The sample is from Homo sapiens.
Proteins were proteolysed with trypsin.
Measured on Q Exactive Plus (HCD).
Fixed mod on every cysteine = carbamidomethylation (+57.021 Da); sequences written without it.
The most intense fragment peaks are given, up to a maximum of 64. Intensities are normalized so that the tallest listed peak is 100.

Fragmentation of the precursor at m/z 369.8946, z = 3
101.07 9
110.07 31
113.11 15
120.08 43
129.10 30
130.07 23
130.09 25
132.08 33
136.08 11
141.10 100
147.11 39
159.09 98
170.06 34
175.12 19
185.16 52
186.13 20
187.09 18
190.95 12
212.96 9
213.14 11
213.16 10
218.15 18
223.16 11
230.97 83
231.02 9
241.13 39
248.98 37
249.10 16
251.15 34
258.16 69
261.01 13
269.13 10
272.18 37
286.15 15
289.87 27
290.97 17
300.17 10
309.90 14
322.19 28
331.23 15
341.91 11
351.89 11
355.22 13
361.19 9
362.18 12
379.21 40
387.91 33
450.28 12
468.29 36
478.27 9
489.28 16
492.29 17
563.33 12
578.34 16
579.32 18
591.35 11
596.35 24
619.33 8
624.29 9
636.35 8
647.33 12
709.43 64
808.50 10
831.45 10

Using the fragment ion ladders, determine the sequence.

Since the precursor at m/z 369.8946 has charge 3+, its neutral mass is 1106.662 Da.

The y ladder begins at 19.018 (water plus a proton) and is read from the C-terminus:
y1 147.11: +128.09 = K
y2 218.15: +71.04 = A
y3 331.23: +113.08 = L/I
y4 468.29: +137.06 = H
y5 596.35: +128.06 = Q
y6 709.43: +113.08 = L/I
y7 808.50: +99.07 = V
Step from the final y ion to the whole peptide (MH+): 299.17 = perhaps L/I + W (order unknown)

Partial sequence: [299.17 Da]VLQHLAK. Each L may be isoleucine.

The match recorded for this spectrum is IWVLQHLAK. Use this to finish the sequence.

The gap of 299.17 is IW, calculated 299.163.
The whole peptide comes to 1106.660 Da, against 1106.662 measured.

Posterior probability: 99%
Assignments:
mz,ion
159.09,immonium W
709.43,y6
379.21,internal-LQH
147.11,y1
272.18,a2
468.29,y4
110.07,immonium H
129.10,y1-18
322.19,internal-HLA
130.09,y1-17
596.35,y5
579.32,y5-17
218.15,y2
492.29,internal-LQHL
489.28,y8-17^2
331.23,y3
355.22,y6^2
450.28,y4-18
300.17,b2
808.50,y7
478.27,internal-VLQH
101.07,immonium Q